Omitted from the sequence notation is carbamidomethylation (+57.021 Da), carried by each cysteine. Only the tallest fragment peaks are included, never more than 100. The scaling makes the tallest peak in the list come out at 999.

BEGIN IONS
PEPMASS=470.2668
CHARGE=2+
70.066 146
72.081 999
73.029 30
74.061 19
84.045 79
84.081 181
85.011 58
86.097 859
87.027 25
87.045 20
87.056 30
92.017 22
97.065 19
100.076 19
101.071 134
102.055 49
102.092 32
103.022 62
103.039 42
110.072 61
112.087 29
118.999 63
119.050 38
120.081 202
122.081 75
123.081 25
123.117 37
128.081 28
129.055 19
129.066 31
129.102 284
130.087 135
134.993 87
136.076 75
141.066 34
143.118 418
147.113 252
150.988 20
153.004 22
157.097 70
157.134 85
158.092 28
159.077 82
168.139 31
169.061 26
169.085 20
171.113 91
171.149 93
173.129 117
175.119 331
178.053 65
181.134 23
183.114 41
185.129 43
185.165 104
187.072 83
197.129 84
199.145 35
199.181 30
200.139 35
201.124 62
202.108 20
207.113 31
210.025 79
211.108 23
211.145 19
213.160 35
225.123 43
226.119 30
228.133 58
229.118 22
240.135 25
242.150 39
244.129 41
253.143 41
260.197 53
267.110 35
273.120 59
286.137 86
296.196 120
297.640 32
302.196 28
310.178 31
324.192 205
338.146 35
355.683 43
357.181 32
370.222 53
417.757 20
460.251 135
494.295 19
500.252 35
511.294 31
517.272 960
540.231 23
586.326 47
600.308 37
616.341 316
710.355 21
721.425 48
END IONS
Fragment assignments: [(72.081, "imm(V)"), (84.045, "a1"), (86.097, "imm(L/I)"), (101.071, "imm(Q)"), (112.087, "imm(R-NH3)"), (129.102, "VG-CO internal"), (143.118, "GL-CO internal"), (157.097, "VG internal"), (158.092, "y1-NH3"), (171.113, "GL internal"), (171.149, "VV-CO internal"), (175.119, "y1"), (185.165, "LV-CO internal"), (197.129, "a2"), (199.145, "VV internal"), (201.124, "LD-CO internal"), (207.113, "b2-H2O"), (213.160, "LV internal"), (225.123, "b2"), (228.133, "GGL internal"), (229.118, "LD internal"), (273.120, "y2-NH3"), (286.137, "GLD internal"), (296.196, "a3"), (324.192, "b3"), (460.251, "y4"), (517.272, "y5"), (616.341, "y6")]
What it could be:
1) [Gln->pyro-Glu]-QLVVGGLDR, probability 99%
Elemental formula: C41H70N12O13
Theoretical neutral mass: 938.5185 Da
Error: +0.5 ppm
Share of listed intensity explained: 62%
Source protein: Lysine--tRNA ligase, cytoplasmic (KRS1, P15180)
Species: Saccharomyces cerevisiae
Precursor neutral mass: 938.519 Da

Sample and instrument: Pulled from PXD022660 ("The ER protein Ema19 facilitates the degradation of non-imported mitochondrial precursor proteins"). Species in the dataset: Chlamydomonas reinhardtii and Saccharomyces cerevisiae. The sample: material: cell lysate; medium: full medium with 2% glucose; extract: GFP-Trap co-immunoprecipitation, on-bead tryptic digest. Protein digestion was performed with trypsin. Run on Q Exactive HF. Processing: isotope clusters collapsed and converted to charge 1; other peaks left as measured.